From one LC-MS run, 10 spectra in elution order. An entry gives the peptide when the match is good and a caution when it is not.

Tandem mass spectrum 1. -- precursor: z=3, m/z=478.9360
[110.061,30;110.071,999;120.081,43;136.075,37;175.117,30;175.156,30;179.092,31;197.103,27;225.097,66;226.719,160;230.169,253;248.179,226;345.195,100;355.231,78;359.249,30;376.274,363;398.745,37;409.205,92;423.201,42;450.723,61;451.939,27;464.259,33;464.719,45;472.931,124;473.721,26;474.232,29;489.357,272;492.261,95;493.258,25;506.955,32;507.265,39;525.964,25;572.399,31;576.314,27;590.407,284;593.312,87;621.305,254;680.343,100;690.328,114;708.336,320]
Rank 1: (tmt)-DFESHTIK(tmt) (prob. 0.99)
Mass error: -4.1 ppm
Bonds covered: 7 of 7
Precursor neutral mass: 1433.786 Da
Peak annotations: 110.07 Imm-H, 120.08 Imm-F, 197.10 int SH-28, 225.10 int SH, 230.17 intact tag, 345.20 b1, 355.23 y4-18^2, 359.25 y1-17, 376.27 y1, 398.75 y5-18^2, 423.20 b5^2, 464.72 b6-18^2, 472.93 parent-18^3, 473.72 b6^2, 489.36 y2, 492.26 b2, 493.26 b2 iso1, 572.40 y3-18, 590.41 y3, 593.31 a3, 621.31 b3, 680.34 a4, 690.33 b4-18, 708.34 b4

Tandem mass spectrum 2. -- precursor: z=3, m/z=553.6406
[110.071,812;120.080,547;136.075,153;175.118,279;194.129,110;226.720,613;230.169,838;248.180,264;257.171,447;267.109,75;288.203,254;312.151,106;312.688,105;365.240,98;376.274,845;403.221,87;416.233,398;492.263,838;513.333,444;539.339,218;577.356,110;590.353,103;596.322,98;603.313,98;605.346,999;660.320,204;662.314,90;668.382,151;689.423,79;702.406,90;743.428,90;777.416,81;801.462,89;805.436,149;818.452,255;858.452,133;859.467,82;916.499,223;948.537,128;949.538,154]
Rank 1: (tmt)-FDLPVDTEHK(tmt) (prob. 0.99)
Mass error: -4.9 ppm
Bonds covered: 7 of 9
Precursor neutral mass: 1657.900 Da
Peak annotations: 110.07 Imm-H, 120.08 Imm-F, 230.17 intact tag, 257.17 y2^2, 267.11 int EH, 312.15 int PVD, 312.69 y3-18^2, 376.27 y1, 492.26 b2, 513.33 y2, 577.36 a3, 605.35 b3, 702.41 b4, 743.43 y4, 801.46 b5, 858.45 y5, 859.47 y5 iso1, 916.50 b6

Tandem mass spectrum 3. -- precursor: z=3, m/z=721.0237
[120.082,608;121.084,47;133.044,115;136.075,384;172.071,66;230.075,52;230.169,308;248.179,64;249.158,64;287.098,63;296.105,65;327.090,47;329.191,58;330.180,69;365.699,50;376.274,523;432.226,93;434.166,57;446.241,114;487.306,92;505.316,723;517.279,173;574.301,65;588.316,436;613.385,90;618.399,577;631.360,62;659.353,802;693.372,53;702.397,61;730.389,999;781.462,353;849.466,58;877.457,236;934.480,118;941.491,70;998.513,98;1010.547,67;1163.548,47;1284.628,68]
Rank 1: (tmt)-SEAAAAFGNDGC(cam)YLEK(tmt) (prob. 0.99)
Mass error: -3.3 ppm
Bonds covered: 13 of 15
Precursor neutral mass: 2160.049 Da
Peak annotations: 120.08 Imm-F, 121.08 Imm-F iso1, 133.04 Imm-C(cam), 136.08 Imm-Y, 172.07 int GN, 230.08 int ND, 230.17 intact tag, 287.10 int GND, 376.27 y1, 434.17 int FGND, 446.24 b2, 487.31 y2-18, 505.32 y2, 517.28 b3, 588.32 b4, 618.40 y3, 631.36 a5, 659.35 b5, 702.40 a6, 730.39 b6, 781.46 y4, 849.47 a7, 877.46 b7, 934.48 b8, 941.49 y5, 998.51 y6, 1163.55 b10

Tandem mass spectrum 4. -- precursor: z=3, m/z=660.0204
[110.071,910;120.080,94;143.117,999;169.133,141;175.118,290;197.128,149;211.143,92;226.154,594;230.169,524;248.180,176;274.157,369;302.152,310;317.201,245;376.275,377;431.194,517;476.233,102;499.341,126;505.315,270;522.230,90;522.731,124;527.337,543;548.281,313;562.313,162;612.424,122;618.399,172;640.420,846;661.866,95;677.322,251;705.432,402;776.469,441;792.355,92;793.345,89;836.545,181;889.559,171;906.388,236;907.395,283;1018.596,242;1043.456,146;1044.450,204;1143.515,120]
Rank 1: (tmt)-SPLLPVVHNDEPFER (prob. 0.99)
Mass error: -6.5 ppm
Bonds covered: 10 of 14
Precursor neutral mass: 1977.039 Da
Peak annotations: 110.07 Imm-H, 120.08 Imm-F, 175.12 y1, 230.17 intact tag, 317.20 b1, 499.34 a3, 522.23 y8^2, 527.34 b3, 548.28 y4, 612.42 a4, 640.42 b4, 677.32 y5, 792.36 y6, 793.35 y6 iso1, 836.55 b6, 906.39 y7, 1043.46 y8

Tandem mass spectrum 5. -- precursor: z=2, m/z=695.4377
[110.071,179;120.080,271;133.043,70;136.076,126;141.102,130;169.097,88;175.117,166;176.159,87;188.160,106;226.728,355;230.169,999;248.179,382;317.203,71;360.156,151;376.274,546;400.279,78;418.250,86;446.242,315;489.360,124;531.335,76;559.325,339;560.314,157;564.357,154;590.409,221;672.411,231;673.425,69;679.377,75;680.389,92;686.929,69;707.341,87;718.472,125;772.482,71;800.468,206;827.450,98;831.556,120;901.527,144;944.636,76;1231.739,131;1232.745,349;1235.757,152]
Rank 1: (tmt)-SELLQTLK(tmt) (prob. 0.99)
Mass error: -2.6 ppm
Bonds covered: 7 of 7
Precursor neutral mass: 1388.861 Da
Peak annotations: 230.17 intact tag, 317.20 b1, 376.27 y1, 418.25 a2, 446.24 b2, 489.36 y2, 531.34 a3, 559.33 b3, 590.41 y3, 672.41 b4, 673.43 b4 iso1, 686.93 parent-17^2, 718.47 y4, 772.48 a5, 800.47 b5, 831.56 y5, 901.53 b6, 944.64 y6

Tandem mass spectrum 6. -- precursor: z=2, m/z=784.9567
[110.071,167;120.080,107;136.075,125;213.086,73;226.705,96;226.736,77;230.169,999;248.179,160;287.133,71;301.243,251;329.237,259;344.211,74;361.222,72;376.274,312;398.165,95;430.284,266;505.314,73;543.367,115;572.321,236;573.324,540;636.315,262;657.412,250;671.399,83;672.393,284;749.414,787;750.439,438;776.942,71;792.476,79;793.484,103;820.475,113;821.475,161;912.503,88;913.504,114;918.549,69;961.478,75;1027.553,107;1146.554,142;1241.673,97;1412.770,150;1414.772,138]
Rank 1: (tmt)-VTINYPFEK(tmt) (prob. 0.99)
Mass error: -1.7 ppm
Bonds covered: 7 of 8
Precursor neutral mass: 1567.899 Da
Peak annotations: 120.08 Imm-F, 136.08 Imm-Y, 230.17 intact tag, 301.24 a1, 329.24 b1, 376.27 y1, 430.28 b2, 505.31 y2, 543.37 b3, 657.41 b4, 792.48 a5, 820.48 b5, 912.50 y5

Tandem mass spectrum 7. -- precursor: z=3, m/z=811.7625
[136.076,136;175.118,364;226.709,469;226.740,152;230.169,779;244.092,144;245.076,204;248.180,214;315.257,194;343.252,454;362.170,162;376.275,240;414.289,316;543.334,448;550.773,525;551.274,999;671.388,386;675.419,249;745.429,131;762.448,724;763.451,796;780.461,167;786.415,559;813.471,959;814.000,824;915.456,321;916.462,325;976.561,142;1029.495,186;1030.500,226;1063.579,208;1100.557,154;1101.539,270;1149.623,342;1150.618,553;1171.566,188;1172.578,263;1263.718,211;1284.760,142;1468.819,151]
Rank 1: (tmt)-LAEQDENAAISSNVPYTIIR (prob. 0.99)
Mass error: -3.8 ppm
Bonds covered: 11 of 19
Precursor neutral mass: 2432.266 Da
Peak annotations: 136.08 Imm-Y, 175.12 y1, 230.17 intact tag, 315.26 a1, 343.25 b1, 362.17 int PYT, 414.29 b2, 543.33 b3, 671.39 b4, 762.45 y6, 786.42 b5, 915.46 b6, 916.46 b6 iso1, 1029.50 b7, 1030.50 b7 iso1, 1149.62 y10, 1171.57 b9, 1172.58 b9 iso1

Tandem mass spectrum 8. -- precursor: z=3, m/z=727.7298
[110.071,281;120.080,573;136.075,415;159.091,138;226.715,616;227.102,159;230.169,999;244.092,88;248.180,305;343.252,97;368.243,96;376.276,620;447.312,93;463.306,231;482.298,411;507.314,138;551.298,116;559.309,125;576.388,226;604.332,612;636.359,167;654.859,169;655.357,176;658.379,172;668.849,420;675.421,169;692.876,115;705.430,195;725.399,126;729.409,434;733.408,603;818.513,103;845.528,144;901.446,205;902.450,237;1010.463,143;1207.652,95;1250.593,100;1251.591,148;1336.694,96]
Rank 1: (tmt)-SQNVQDYEGIIELSK(tmt) (prob. 0.99)
Mass error: -2.5 ppm
Bonds covered: 9 of 14
Precursor neutral mass: 2180.168 Da
Peak annotations: 136.08 Imm-Y, 230.17 intact tag, 376.28 y1, 463.31 y2, 559.31 b3, 576.39 y3, 658.38 b4, 705.43 y4, 818.51 y5, 901.45 b6, 1250.59 b9, 1251.59 b9 iso1

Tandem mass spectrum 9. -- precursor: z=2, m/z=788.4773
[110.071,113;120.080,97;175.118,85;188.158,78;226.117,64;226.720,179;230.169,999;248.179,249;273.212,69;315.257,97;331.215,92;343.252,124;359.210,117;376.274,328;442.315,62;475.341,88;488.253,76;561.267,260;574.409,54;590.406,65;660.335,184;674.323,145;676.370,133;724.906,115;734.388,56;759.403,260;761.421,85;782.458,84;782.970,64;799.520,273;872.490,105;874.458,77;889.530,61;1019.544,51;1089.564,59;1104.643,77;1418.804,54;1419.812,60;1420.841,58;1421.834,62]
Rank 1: (tmt)-IVQTWETLK(tmt) (prob. 0.90)
Mass error: -2.4 ppm
Bonds covered: 4 of 8
Precursor neutral mass: 1574.940 Da
Peak annotations: 230.17 intact tag, 315.26 a1, 343.25 b1, 376.27 y1, 442.32 b2, 590.41 y3
Further peaks fit a co-eluting peptide: (tmt)-ESDVVIFSVK(tmt)PQVVK(tmt) (3+, m/z 787.81): 475.34 y2, 561.27 b3, 574.41 y3, 660.34 b4, 759.40 b5, 799.52 y5, 872.49 b6

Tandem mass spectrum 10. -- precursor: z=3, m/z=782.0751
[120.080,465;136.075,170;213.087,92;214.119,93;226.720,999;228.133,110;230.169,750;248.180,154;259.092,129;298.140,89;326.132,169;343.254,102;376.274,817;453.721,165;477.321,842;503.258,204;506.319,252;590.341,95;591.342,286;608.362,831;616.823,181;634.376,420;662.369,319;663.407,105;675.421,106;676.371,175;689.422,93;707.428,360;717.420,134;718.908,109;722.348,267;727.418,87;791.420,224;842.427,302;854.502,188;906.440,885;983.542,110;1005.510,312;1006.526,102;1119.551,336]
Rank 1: (tmt)-M(ox)TLAEDVNLEEFVMTK(tmt) (prob. 0.80) / (tmt)-MTLSEDVNLEEFVMTK(tmt) (prob. 0.15)
More than one peptide fits the precursor and some of the fragments.
Precursor neutral mass: 2343.203 Da
Peak annotations, assuming the first: 120.08 Imm-F, 214.12 int VN, 228.13 int NL, 230.17 intact tag, 259.09 int EE, 376.27 y1, 477.32 y2, 591.34 b3, 608.36 y3, 634.38 a4, 662.37 b4, 689.42 y4-18, 707.43 y4, 727.42 b5-64, 791.42 b5, 854.50 y5, 906.44 b6, 983.54 y6, 1005.51 b7, 1006.53 b7 iso1, 1119.55 b8

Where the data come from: In terms of species, the sample is from Arabidopsis thaliana. Enzyme used for proteolysis: trypsin. Data were collected with HCD fragmentation on Q Exactive.